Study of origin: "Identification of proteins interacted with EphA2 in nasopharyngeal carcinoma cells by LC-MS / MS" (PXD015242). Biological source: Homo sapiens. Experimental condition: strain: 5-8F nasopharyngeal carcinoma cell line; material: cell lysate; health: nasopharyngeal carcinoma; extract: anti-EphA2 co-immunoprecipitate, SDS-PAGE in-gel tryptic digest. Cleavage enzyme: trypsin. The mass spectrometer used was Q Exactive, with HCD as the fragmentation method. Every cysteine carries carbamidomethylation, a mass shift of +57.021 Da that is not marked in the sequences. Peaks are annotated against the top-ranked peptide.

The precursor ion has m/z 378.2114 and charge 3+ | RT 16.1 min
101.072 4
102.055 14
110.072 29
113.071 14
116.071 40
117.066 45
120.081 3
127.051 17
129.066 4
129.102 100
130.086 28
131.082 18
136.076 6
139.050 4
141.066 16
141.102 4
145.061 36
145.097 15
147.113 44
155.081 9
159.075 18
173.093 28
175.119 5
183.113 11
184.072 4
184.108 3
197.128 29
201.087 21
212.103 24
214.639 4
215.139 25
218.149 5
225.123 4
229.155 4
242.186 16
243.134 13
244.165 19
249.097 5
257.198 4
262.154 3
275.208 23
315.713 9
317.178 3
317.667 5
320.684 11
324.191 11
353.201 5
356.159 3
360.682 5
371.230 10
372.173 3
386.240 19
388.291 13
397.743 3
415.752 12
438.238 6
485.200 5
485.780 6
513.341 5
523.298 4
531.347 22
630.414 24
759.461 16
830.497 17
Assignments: 102.055 -> Imm-E, 117.066 -> a2, 127.051 -> b2-H2O, 129.102 -> y1-H2O, 130.086 -> y1-NH3, 145.061 -> b2, 147.113 -> y1, 184.072 -> b3-H2O, 257.198 -> y2-H2O, 275.208 -> y2, 315.713 -> y5^2, 356.159 -> b5-H2O, 371.230 -> y6-H2O^2, 388.291 -> y3, 415.752 -> y7^2, 485.200 -> b6-H2O, 485.780 -> y9-H2O^2, 513.341 -> y4-H2O, 531.347 -> y4, 630.414 -> y5, 759.461 -> y6, 830.497 -> y7
Best candidate: GSGTAEVE[Methyl]LKK (90%)
Modifications: methylation on E8
Formula: C48H85N13O18
Monoisotopic mass: 1131.6136 Da
Intensity explained: 49%
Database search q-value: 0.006
Protein match: Pyruvate kinase PKM (PKM, P14618)
Protein positions: 126-136
Taxon: Homo sapiens
Order not shown by the fragments: G1-S2, G3-T4